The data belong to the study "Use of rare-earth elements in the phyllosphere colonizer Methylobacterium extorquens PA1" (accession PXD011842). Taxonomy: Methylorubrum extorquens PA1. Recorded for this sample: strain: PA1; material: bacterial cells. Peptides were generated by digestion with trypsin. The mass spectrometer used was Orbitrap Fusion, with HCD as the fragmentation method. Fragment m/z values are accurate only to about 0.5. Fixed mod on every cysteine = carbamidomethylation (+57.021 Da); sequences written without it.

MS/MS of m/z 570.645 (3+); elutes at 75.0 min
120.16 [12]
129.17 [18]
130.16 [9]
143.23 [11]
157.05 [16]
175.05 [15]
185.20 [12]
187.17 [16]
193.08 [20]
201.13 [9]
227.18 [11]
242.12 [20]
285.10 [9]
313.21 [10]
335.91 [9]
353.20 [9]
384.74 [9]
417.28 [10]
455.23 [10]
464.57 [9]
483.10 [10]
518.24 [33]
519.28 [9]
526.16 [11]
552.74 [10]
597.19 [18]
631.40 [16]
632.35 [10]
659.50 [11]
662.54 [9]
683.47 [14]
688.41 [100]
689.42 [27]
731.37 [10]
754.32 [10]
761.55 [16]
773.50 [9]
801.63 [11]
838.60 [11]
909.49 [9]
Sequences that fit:
- AGLAPEDLAAIGITNQR (confidence 0.99)
Modified residues: none | Molecular formula: C73H124N22O25 | Theoretical neutral mass: 1708.9108 Da | From protein: Glycerol kinase (glpK, A9W8T7) | Organism: Methylorubrum extorquens | Observed mass: 1708.913 Da | Residues the ladder does not order: A1-G2, P5-A9, N15-Q16
Matched peaks: 688.41 (y6) | 518.24 (y4) | 689.42 (y6+i) | 242.12 (b3) | 129.17 (b2) | 597.19 (b13^2) | 157.05 (y1-18 or b4^2) | 631.40 (y5) | 175.05 (y1) | 801.63 (y7) | 838.60 (b9) | 313.21 (b4) | 455.23 (b10^2) | 417.28 (y3) | 519.28 (y4+i) | 909.49 (b10)